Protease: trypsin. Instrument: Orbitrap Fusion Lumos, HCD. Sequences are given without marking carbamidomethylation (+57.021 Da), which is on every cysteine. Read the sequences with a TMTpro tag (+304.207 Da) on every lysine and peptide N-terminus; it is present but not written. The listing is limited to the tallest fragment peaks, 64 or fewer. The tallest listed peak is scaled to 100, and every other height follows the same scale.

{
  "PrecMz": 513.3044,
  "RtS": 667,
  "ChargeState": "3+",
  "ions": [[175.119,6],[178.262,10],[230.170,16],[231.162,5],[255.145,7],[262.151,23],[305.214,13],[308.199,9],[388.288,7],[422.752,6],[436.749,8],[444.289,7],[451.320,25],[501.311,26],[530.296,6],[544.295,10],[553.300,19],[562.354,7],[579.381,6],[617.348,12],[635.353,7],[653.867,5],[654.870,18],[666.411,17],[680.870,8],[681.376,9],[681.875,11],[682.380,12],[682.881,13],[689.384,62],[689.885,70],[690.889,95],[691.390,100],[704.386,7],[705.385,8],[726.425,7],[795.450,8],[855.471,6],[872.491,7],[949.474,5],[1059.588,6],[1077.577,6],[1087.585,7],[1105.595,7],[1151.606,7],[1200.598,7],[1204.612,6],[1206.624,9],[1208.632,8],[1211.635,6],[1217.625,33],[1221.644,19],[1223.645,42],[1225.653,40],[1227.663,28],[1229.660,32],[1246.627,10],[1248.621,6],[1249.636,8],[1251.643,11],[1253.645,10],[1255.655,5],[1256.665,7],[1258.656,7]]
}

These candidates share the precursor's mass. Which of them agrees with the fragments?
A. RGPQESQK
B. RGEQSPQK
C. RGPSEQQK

Candidate A. Matches (b and y ions) = 11 for A, 6 for B and 7 for C.

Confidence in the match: 0.99
Fragment ions: b2-NH3 at 501.311, y1 at 451.320, y3 at 666.411, cleaved tag at 305.214, b7 2+ at 544.295, b3 2+ at 308.199, b5 2+ at 436.749, y4 at 795.450, b5 at 872.491, y2-NH3 at 562.354, b7 at 1087.585, b4-NH3 at 726.425, a7 at 1059.588, y2 at 579.381, y7-H2O 2+ at 530.296, b5-NH3 at 855.471, y7 at 1077.577, b1 2+ at 231.162